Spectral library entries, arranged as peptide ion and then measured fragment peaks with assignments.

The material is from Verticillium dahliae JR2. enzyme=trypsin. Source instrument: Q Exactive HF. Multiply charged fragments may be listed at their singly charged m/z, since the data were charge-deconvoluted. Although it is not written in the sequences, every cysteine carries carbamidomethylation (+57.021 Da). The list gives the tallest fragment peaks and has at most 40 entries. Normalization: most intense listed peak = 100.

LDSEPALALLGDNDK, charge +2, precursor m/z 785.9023
129.10 ... 3 (y1-H2O)
141.10 ... 6 (internal PA-CO)
147.11 ... 3 (y1)
169.10 ... 15 (internal PA)
183.11 ... 6
186.12 ... 3
189.09 ... 5 (internal SE-CO)
199.07 ... 7 (internal SE-H2O)
201.12 ... 11 (a2)
203.07 ... 3 (internal DS)
217.08 ... 14 (internal SE)
229.12 ... 32 (b2)
262.14 ... 3 (y2)
282.18 ... 14 (internal PAL)
298.14 ... 20 (b3-H2O)
314.10 ... 7 (internal DSE-H2O)
316.15 ... 20 (b3)
332.11 ... 3 (internal DSE)
353.22 ... 14 (internal PALA)
367.16 ... 3
376.18 ... 9 (y3)
399.19 ... 9
417.20 ... 4 (a4)
427.18 ... 13 (b4-H2O)
438.31 ... 4
445.19 ... 6 (b4)
466.30 ... 13 (internal PALAL)
491.21 ... 4 (y4)
548.23 ... 39 (y5)
579.39 ... 7 (internal PALALL)
661.32 ... 31 (y6)
751.43 ... 3
774.40 ... 26 (y7)
845.44 ... 36 (y8)
958.52 ... 20 (y9)
980.50 ... 3
1029.56 ... 11 (y10)
1108.57 ... 5
1126.61 ... 100 (y11)
1342.69 ... 7 (y13)
Chance of being right: 99%

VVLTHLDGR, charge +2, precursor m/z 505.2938
70.07 ... 45
72.08 ... 64 (imm. V)
74.06 ... 14 (imm. T)
84.08 ... 42
86.10 ... 89 (imm. L/I)
102.06 ... 13
110.07 ... 14 (imm. H)
120.08 ... 20
129.10 ... 79
130.09 ... 26
136.08 ... 47
147.11 ... 39
157.10 ... 14
167.09 ... 19
169.13 ... 12
171.15 ... 83 (a2)
173.13 ... 12
175.12 ... 33 (y1)
185.09 ... 15
199.14 ... 61 (b2)
200.14 ... 12
212.14 ... 25
232.14 ... 56 (y2)
233.16 ... 13
251.10 ... 12
260.20 ... 12
266.16 ... 13
288.20 ... 20
347.17 ... 12 (y3)
455.76 ... 14 (y8²⁺)
460.25 ... 25 (y4)
587.33 ... 16
597.31 ... 86 (y5)
637.41 ... 15
698.36 ... 31 (y6)
698.36 ... 48
716.39 ... 12
750.39 ... 29
811.44 ... 90 (y7)
1009.58 ... 100 (precursor)
Chance of being right: 99%

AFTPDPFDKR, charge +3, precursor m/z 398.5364
84.05 ... 12
84.08 ... 10 (imm. K-NH3)
86.10 ... 44
110.07 ... 8
120.08 ... 100 (imm. F)
129.10 ... 15
136.08 ... 9
141.10 ... 6
143.12 ... 7
147.11 ... 8
156.10 ... 5
171.11 ... 10 (internal TP-CO)
175.12 ... 37 (y1)
181.10 ... 8 (internal TP-H2O)
185.09 ... 14 (internal PD-CO)
191.12 ... 54 (a2)
193.10 ... 12
199.11 ... 6 (internal TP)
201.12 ... 64
213.09 ... 34 (internal PD)
217.13 ... 7 (internal PF-CO)
219.11 ... 19 (b2)
221.13 ... 6
222.77 ... 5
245.13 ... 6 (internal PF)
296.12 ... 5 (internal TPD-H2O)
303.21 ... 64 (y2)
314.13 ... 5 (internal TPD)
344.98 ... 17
345.22 ... 7
360.15 ... 12 (internal DPF)
393.22 ... 7
394.23 ... 15
418.24 ... 8 (y3)
565.29 ... 14
566.28 ... 25
567.28 ... 38
662.36 ... 99 (y5)
777.38 ... 17 (y6)
874.44 ... 8 (y7)
Chance of being right: 99%